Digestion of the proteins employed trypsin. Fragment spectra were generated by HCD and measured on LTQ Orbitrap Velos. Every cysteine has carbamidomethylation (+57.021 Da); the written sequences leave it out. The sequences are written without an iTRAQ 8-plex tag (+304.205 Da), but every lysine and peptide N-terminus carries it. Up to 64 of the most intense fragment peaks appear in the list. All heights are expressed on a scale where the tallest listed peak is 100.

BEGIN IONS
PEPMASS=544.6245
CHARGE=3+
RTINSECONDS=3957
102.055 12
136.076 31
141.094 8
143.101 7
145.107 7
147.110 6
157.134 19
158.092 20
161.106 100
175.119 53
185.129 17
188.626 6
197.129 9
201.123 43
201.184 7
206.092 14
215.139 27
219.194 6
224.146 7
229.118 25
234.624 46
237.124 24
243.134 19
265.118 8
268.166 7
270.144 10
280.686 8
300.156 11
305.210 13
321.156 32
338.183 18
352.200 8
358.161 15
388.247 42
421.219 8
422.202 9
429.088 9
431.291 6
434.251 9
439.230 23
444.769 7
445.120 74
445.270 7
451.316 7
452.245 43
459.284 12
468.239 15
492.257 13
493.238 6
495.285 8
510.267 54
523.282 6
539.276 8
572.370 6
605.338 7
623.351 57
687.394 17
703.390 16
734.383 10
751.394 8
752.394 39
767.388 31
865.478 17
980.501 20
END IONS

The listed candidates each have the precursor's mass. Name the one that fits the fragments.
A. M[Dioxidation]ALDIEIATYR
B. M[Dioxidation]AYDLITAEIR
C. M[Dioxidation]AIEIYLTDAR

M[Dioxidation]ALDIEIATYR (A).

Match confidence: 0.90
Assigned peaks:
| m/z | ion |
|---|---|
| 102.06 | imm E |
| 136.08 | imm Y |
| 158.09 | y1-NH3+ |
| 175.12 | y1+ |
| 300.16 | ALD internal |
| 305.21 | cleaved tag |
| 321.16 | y2-NH3+ |
| 338.18 | y2+ |
| 358.16 | DIE internal |
| 421.22 | y3-H2O+ |
| 422.20 | y3-NH3+ |
| 439.23 | y3+ |
| 468.24 | b1+ |
| 492.26 | y4-H2O+ |
| 493.24 | y4-NH3+ |
| 510.27 | y4+ |
| 539.28 | b2+ |
| 605.34 | y5-H2O+ |
| 623.35 | y5+ |
| 734.38 | y6-H2O+ |
| 752.39 | y6+ |
| 767.39 | b4+ |
| 865.48 | y7+ |
| 980.50 | y8+ |